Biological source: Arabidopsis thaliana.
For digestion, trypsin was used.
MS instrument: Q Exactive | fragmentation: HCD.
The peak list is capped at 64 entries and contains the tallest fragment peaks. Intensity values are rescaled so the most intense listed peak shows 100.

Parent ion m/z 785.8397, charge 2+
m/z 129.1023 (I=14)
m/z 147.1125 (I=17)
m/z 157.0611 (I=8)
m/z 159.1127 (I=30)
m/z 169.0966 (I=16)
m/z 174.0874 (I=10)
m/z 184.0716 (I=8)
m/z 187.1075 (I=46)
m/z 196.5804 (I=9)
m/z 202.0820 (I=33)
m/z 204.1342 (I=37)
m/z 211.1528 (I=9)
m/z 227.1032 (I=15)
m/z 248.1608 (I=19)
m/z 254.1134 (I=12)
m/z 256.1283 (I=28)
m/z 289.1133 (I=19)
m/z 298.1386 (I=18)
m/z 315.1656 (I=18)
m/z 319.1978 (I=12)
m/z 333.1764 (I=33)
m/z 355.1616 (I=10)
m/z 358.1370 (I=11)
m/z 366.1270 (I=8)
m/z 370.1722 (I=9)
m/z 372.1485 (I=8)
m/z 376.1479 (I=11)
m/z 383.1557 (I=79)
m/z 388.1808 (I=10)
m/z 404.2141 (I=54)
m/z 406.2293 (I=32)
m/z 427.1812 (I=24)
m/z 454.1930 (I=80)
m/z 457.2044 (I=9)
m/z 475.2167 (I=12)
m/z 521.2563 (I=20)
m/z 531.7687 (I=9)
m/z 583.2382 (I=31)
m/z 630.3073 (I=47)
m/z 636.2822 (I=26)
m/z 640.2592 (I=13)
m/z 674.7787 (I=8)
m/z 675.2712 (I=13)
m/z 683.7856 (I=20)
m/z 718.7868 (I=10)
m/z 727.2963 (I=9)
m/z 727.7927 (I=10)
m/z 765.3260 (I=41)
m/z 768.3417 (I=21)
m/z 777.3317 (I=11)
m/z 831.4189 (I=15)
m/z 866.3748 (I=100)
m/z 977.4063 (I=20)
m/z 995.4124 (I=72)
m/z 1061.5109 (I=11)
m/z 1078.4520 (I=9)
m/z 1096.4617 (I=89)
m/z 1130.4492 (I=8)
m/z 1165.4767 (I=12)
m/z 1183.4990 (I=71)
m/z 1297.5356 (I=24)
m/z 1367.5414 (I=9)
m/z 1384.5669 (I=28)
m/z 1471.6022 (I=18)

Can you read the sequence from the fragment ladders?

Converting the precursor at m/z 785.8397 (2+) to neutral mass gives 1569.665 Da.

y series, reading in from the C-terminus, initial value water plus a proton (19.018):
y1 147.1125: +128.0947 = K
y2 248.1608: +101.0483 = T
y3 319.1978: +71.0370 = A
y4 406.2293: +87.0315 = S
y5 521.2563: +115.0270 = D
y6 636.2822: +115.0259 = D
y7 765.3260: +129.0438 = E
y8 866.3748: +101.0488 = T
y9 995.4124: +129.0376 = E
y10 1096.4617: +101.0493 = T
y11 1183.4990: +87.0373 = S
y12 1297.5356: +114.0366 = N
y13 1384.5669: +87.0313 = S
y14 1471.6022: +87.0353 = S
MH+ exceeds the last y ion by 99.07, corresponding to V

Reading from the N-terminal end, the b series starts at a proton (1.007):
b2 187.1075: +186.1002 = a gap that may be S + V (this step gives no order)
b4 388.1808: +201.0733 = a gap that may be N + S (this step gives no order)
b5 475.2167: +87.0359 = S

The matched peptide reads VSSNSTETEDDSATK and has a calculated mass of 1569.664 Da.

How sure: almost certain, 99%
Interpreted peaks: 129.1023 [y1-18], 147.1125 [y1], 159.1127 [a2], 169.0966 [b2-18], 174.0874 [internal SN-28], 184.0716 [internal SN-18], 187.1075 [b2], 202.0820 [internal SN], 248.1608 [y2], 256.1283 [b3-18], 289.1133 [internal SSN], 319.1978 [y3], 370.1722 [b4-18], 376.1479 [internal SSNS], 388.1808 [b4], 406.2293 [y4], 457.2044 [b5-18], 475.2167 [b5], 521.2563 [y5], 636.2822 [y6], 683.7856 [y13-18^2+], 727.2963 [y14-18^2+], 727.7927 [y14-17^2+], 765.3260 [y7], 777.3317 [precursor-17^2+], 866.3748 [y8], 977.4063 [y9-18], 995.4124 [y9], 1078.4520 [y10-18], 1096.4617 [y10], 1165.4767 [y11-18], 1183.4990 [y11], 1297.5356 [y12], 1367.5414 [y13-17], 1384.5669 [y13], 1471.6022 [y14]